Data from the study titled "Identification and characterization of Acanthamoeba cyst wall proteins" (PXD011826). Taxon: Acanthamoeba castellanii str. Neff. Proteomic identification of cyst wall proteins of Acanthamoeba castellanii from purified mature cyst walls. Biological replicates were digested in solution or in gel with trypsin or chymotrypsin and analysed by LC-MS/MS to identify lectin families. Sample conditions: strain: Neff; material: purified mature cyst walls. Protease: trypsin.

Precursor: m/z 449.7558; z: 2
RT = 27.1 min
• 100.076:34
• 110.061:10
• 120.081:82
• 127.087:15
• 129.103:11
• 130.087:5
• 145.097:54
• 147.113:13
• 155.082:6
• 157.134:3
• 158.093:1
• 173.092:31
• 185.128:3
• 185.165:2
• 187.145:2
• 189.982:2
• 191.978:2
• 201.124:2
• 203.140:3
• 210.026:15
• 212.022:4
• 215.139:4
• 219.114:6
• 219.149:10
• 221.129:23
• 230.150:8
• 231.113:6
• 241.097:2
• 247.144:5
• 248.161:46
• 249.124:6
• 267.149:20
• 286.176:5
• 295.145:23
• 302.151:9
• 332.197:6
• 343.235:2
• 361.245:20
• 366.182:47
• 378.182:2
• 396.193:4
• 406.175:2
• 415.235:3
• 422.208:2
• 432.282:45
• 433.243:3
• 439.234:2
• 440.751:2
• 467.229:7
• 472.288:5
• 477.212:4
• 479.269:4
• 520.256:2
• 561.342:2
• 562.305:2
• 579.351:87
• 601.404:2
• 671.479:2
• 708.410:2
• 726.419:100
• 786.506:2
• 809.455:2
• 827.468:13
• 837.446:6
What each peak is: 120.081 imm(F) | 129.103 y1-18 | 130.087 y1-17 | 145.097 a2 | 147.113 y1 | 155.082 b2-18 | 157.134 AI-28 internal | 173.092 b2 | 185.128 AI internal | 187.145 IT-28 internal | 215.139 IT internal | 219.114 FA internal | 221.129 TF-28 internal | 230.150 y2-18 | 231.113 TF-18 internal | 248.161 y2 | 249.124 TF internal | 267.149 FF-28 internal | 286.176 AIT internal | 295.145 FF internal | 302.151 b3-18 | 332.197 FAI internal | 343.235 y3-18 | 361.245 y3 | 366.182 FFA internal | 378.182 TFF-18 internal | 396.193 TFF internal | 432.282 y4 | 433.243 FAIT internal | 439.234 a4 | 440.751 parent-18^2+ | 467.229 b4 | 479.269 FFAI internal | 520.256 b5-18 | 561.342 y5-18 | 579.351 y5 | 708.410 y6-18 | 726.419 y6 | 809.455 y7-18 | 827.468 y7
Possible peptides: {"ATFFAITK": "99%"}
PTMs: none; Formula: C44H67N9O11; Intensity explained: 84%; Backbone bonds with an ion: 7 of 7; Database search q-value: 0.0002; Source protein: Small ribosomal subunit protein uS5 (ACA1_048210, L8GFS4); Position in protein: 194-201; Observed mass: 897.497 Da; Order not shown by the fragments: none